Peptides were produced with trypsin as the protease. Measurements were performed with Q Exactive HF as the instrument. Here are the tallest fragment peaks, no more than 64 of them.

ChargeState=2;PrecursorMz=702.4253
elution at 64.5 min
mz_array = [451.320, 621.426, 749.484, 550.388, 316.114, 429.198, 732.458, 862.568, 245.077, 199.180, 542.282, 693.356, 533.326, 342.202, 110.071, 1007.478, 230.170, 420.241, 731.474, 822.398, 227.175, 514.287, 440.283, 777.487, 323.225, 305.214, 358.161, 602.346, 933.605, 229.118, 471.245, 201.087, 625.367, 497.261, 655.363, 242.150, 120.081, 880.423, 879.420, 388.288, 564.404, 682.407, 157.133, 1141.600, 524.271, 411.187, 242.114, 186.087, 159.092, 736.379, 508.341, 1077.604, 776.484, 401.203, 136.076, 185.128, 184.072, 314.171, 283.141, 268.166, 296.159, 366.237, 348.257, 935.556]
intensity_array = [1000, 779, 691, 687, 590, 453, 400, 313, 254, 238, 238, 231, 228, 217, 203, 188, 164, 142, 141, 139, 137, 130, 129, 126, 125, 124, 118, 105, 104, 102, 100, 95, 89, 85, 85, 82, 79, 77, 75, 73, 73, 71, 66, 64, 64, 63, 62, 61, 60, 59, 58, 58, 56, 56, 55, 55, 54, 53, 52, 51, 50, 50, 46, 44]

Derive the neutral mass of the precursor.
Take the m/z, subtract 1.00728, multiply what remains by 2, and you get 1402.836 Da.

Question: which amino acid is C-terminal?
Lysine [K].

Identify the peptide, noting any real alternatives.
LLDEAIQAVK(+304.21) 99%

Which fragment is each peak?
- 451.320: y1
- 550.388: y2
- 621.426: y3
- 749.484: y4
- 862.568: y5
- 933.605: y6
- 227.175: b2
- 342.202: b3
- 471.245: b4
- 542.282: b5
- 655.363: b6
- 731.474: y4-H2O
- 732.458: y4-NH3
- 524.271: b5-H2O
- 199.180: a2
- 514.287: a5
- 157.133: int(AI-CO)
- 185.128: int(AI)
- 201.087: int(EA)
- 229.118: int(LD)
- 242.150: int(IQ)
- 245.077: int(DE)
- 296.159: int(EAI-H2O)
- 314.171: int(EAI)
- 316.114: int(DEA)
- 358.161: int(LDE)
- 429.198: int(LDEA)
- 305.214: whole tag

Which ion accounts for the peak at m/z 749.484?
That's y4 at m/z 749.484, in other words the last 4 residues (QAVK), charge 1+.

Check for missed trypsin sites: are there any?
None present.